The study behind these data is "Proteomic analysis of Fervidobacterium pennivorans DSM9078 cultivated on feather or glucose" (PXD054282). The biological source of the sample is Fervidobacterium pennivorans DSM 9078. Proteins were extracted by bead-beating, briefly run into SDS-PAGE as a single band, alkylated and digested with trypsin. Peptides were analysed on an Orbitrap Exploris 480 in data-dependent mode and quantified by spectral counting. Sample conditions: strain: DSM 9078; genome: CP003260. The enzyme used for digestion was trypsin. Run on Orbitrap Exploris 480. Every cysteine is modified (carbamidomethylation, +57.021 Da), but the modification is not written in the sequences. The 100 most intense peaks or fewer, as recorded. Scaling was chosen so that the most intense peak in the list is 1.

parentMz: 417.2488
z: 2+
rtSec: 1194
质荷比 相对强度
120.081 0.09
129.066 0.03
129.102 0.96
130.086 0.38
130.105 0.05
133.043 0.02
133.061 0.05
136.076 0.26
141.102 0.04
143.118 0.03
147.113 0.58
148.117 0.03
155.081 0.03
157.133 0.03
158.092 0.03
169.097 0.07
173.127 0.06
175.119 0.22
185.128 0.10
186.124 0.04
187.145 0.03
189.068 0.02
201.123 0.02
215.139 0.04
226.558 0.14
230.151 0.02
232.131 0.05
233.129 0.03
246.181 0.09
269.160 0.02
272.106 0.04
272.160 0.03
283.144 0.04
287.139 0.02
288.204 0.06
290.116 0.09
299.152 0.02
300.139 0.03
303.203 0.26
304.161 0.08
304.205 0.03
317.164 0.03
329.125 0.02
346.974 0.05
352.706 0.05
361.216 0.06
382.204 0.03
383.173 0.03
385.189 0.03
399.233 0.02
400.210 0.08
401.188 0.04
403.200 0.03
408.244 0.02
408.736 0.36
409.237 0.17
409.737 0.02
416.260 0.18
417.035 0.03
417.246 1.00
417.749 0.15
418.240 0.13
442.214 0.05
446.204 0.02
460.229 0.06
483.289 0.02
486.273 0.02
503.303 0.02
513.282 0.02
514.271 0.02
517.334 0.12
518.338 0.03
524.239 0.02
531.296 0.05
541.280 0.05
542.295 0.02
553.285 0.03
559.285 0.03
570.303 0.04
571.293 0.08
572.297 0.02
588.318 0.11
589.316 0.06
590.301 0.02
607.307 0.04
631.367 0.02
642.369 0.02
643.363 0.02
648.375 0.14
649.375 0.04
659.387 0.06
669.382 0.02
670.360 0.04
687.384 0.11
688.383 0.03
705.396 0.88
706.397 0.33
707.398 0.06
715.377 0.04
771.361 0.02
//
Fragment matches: y1-18 129.102, y1-17 130.086, y1-18 M+1 130.105, y1 147.113, y1 M+1 148.117, b2-17 169.097, b2 186.124, internal TI-28 187.145, internal GM 189.068, internal TI 215.139, y2 246.181, internal GMT-18 272.106, internal TIG 272.160, internal GMT 290.116, b3-18 299.152, b3-17 300.139, y3 303.203, y3 M+1 304.205, b3 317.164, b4-17 401.188, internal GMTI 403.200, p-18^2+ 408.244, p-17^2+ 408.736, p-17^2+ M+1 409.237, p-17^2+ M+2 409.737, p^2+ 417.246, p^2+ M+1 417.749, a5 503.303, b5-18 513.282, b5-17 514.271, y5 517.334, y5 M+1 518.338, b5 531.296, b6-18 570.303, b6-17 571.293, b6-17 M+1 572.297, b6 588.318, b6 M+1 589.316, y6 648.375, y6 M+1 649.375, a7 659.387, b7-18 669.382, b7-17 670.360, b7 687.384, b7 M+1 688.383, y7 705.396, y7 M+1 706.397, y7 M+2 707.398
ID: KGMTIGVK
Confidence in the match: almost certain, 99%
Precursor error: -1.2 ppm
Share of listed intensity explained: 72%
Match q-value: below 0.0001
Precursor neutral mass: 832.483 Da